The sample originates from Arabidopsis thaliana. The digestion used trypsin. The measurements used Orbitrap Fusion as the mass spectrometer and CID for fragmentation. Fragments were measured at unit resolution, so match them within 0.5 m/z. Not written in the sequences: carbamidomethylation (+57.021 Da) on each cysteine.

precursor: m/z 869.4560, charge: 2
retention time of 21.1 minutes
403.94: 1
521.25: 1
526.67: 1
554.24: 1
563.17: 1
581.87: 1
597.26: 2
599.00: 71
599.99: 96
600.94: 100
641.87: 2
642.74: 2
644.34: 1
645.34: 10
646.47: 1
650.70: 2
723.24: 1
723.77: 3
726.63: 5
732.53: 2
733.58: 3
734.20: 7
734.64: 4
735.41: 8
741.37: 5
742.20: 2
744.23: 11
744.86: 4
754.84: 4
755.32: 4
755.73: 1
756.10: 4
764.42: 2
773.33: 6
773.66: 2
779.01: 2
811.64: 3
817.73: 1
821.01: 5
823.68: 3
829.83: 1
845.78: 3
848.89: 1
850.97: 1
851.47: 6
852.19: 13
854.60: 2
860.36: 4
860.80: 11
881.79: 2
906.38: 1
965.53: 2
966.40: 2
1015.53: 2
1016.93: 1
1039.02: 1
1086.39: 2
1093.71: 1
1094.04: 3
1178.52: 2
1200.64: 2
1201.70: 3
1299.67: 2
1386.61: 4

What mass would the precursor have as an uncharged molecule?
A neutral mass of 1736.897 Da follows from (m/z − 1.00728) × 2.

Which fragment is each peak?
y6 at 645.34 | y7 +K at 773.33 | y11 at 1200.64 | y11(2+) at 600.94 | y13 +SV at 1386.61 | y14(2+) +T at 744.23 | b9 at 965.53 | y7-H2O at 755.32 | y14-H2O(2+) at 735.41 | precursor-H2O(2+) at 860.80 | y6 M+1 at 646.47

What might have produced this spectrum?
IHTSVNANQKPNGTTR
Estimated probability: 0.99
Runners-up: none in contention

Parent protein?
Nuclear pore complex protein NUP98A (NUP98A, Q8RY25), residues 829 to 844 (other genes whose proteins hold it: 2).

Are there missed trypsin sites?
No, none.